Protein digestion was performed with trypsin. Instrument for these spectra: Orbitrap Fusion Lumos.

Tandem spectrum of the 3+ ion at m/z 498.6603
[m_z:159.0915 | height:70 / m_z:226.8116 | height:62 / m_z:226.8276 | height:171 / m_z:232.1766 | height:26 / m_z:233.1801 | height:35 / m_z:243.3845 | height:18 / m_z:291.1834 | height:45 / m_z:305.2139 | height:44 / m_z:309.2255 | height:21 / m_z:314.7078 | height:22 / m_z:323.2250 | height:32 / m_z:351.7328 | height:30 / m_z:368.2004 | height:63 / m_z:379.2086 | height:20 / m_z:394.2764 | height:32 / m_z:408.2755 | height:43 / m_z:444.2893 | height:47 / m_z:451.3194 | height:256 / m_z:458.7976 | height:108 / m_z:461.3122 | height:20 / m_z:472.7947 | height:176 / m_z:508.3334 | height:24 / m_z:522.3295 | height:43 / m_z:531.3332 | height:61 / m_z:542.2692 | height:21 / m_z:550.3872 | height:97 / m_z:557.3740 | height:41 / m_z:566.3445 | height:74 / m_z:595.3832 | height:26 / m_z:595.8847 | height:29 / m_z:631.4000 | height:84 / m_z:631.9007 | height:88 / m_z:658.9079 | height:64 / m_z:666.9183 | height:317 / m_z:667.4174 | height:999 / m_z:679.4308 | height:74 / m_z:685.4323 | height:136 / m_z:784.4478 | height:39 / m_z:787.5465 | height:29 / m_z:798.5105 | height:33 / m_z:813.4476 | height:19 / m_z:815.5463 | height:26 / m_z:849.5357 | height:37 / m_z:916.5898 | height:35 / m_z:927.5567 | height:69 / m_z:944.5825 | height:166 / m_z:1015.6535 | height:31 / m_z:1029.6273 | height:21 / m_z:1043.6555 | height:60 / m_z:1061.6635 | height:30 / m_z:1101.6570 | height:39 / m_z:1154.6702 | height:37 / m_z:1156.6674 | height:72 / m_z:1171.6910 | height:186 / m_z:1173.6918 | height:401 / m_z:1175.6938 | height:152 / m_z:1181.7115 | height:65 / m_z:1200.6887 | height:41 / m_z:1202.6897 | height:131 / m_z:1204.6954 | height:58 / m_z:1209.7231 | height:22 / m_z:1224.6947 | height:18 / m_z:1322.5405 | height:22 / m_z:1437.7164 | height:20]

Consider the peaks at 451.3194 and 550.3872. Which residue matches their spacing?
Measured gap 99.0678 versus residue mass 99.0684: a match to valine (V).

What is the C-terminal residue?
Lysine, K.

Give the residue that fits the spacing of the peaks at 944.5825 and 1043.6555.
Measured gap 99.0730 versus residue mass 99.0684: a match to valine (V).

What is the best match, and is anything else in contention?
[TMTpro]-RIAGLEVK[TMTpro] 99%

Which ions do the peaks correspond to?
cleaved tag at 305.21; b3-17(2+) at 314.71; b3(2+) at 323.23; b4(2+) at 351.73; b5(2+) at 408.28; y1 at 451.32; b1 at 461.31; b6(2+) at 472.79; b7(2+) at 522.33; y2 at 550.39; b2-17 at 557.37; y3 at 679.43; b4-17 at 685.43; a5 at 787.55; b5-17 at 798.51; b5 at 815.55; y5 at 849.54; a6 at 916.59; b6-17 at 927.56; b6 at 944.58; y7-18 at 1015.65; b7 at 1043.66

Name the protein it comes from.
Chaperone protein DnaK (dnaK, Q6MNF8), residues 156 to 163.